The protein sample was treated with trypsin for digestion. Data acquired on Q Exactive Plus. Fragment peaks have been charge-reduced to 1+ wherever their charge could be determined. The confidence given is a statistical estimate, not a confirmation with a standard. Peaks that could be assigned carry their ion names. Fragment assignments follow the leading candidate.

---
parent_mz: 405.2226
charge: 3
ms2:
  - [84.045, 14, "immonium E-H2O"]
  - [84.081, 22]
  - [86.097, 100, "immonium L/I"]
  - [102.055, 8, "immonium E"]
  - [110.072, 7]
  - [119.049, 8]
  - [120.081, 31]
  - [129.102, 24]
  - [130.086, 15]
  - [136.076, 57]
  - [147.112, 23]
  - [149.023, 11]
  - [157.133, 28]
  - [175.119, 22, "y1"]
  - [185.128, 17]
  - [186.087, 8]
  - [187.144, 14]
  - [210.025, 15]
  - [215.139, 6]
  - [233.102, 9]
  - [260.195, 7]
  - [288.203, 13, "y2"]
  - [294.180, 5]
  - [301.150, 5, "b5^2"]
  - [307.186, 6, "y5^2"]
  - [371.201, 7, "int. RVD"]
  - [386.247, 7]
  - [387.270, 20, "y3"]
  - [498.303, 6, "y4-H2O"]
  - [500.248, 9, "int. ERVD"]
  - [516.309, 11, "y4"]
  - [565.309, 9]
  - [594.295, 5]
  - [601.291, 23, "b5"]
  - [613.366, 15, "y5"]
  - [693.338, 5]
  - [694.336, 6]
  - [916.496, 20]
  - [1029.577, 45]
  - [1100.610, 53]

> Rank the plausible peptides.
TERVDPEVLR, 0.99

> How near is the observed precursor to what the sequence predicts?
The expected m/z is 405.2227, making the error -0.2 ppm.

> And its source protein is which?
Predicted Zn-dependent peptidase (SAMN05444388_101391, A0A1M5GG65), residues 359 to 368; it is shared, with other genes numbering 1.

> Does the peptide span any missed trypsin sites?
1 found, after R3.